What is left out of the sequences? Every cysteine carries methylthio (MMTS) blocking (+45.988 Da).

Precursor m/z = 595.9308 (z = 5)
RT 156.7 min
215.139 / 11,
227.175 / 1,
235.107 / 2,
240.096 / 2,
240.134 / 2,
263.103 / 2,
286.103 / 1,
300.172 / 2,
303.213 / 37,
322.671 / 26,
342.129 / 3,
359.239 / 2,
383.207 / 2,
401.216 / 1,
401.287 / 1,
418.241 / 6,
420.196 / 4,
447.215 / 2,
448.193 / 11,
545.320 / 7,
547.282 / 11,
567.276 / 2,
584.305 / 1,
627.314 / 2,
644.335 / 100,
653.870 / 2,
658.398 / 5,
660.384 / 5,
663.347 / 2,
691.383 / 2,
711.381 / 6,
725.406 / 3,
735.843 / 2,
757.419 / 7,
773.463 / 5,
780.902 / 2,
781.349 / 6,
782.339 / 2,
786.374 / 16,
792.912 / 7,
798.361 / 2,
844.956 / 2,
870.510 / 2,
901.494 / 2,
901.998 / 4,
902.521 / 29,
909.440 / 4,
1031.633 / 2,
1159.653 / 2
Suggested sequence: QQAHFWKPVLNLDKLWTLIPEDKR
Reliability: 90%
PTMs: none; Formula: C140H215N37O35; Share of listed intensity explained: 66%; Backbone bonds with an ion: 7 of 23; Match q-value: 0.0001; Observed mass: 2974.618 Da; Order not fixed by the main ion series: Q1-W6, K7-T17, K23-R24
Ions assigned: 215.14 is int(TL), 227.18 is int(LI), 240.10 is b(2)-NH3, 300.17 is int(LW), 303.21 is y(2), 322.67 is y(5)^2, 342.13 is int(PED), 401.22 is y(3)-NH3, 418.24 is y(3), 448.19 is b(4)-NH3, 547.28 is y(4), 627.31 is y(5)-NH3, 644.34 is y(5), 757.42 is y(6), 780.90 is b(13)-NH3^2, 798.36 is b(6), 844.96 is b(14)-NH3^2, 870.51 is y(7), 901.49 is b(15)-NH3^2, 902.00 is b(15)-NH3^2 13C, 909.44 is b(7)-NH3

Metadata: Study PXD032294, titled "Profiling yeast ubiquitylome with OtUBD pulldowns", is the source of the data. Biological source: Saccharomyces cerevisiae. The sample: material: whole cell lysate, affinity pulldown eluate; medium: YPD; time: mid-exponential phase. Protease used: trypsin. MS instrument: Q Exactive.